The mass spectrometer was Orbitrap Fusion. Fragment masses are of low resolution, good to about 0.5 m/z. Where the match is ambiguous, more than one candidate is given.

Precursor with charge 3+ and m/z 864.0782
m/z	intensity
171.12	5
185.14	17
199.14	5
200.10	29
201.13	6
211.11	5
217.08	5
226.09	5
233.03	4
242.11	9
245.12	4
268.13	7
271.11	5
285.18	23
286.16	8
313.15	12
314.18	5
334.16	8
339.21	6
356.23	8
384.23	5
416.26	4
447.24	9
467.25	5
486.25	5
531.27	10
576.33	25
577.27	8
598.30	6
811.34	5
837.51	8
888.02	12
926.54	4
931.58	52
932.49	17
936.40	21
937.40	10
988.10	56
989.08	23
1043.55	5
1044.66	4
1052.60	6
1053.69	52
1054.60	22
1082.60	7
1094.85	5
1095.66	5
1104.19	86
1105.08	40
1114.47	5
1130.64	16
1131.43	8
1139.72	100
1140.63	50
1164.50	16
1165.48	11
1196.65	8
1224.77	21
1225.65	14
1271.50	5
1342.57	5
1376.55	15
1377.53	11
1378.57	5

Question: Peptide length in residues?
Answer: The peptide is 23 residues long.

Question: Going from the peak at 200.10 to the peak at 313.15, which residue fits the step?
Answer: The distance between the peaks is 113.05, which fits the residue mass of leucine or isoleucine (L/I), 113.08.

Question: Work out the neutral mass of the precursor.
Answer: Mass (neutral) 2589.213 Da, computed as (m/z − 1.00728) × 3.

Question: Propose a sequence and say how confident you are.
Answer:
#1 AAGLATMISTMR[Label:13C(6)15N(4)]PDIDNMDEYVR[Label:13C(6)15N(4)] (prob. 99%)

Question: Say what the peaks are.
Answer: 1139.72 is y19++, 1104.19 is y18++, 988.10 is y16++, 931.58 is y15++, 1053.69 is y17++, 200.10 is b3+, 576.33 is y4+, 285.18 is a4+, 1224.77 is y21++, 936.40 is y7+, 185.14 is y1+, 1130.64 is y19-H2O++, 1164.50 is y9+, 1376.55 is y11+, 888.02 is y14++, 313.15 is b4+, 1377.53 is y11+ 13C, 1165.48 is y9+ 13C, 937.40 is y7+ 13C, 447.24 is y3+, 837.51 is y13++, 577.27 is y4+ 13C, 356.23 is a5+, 598.30 is b7-H2O+, 467.25 is b6-H2O+, 384.23 is b5+

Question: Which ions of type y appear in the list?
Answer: y1, y3, y4, y7, y9, y11, y13, y14, y15, y16, y17, y18, y19 and y21.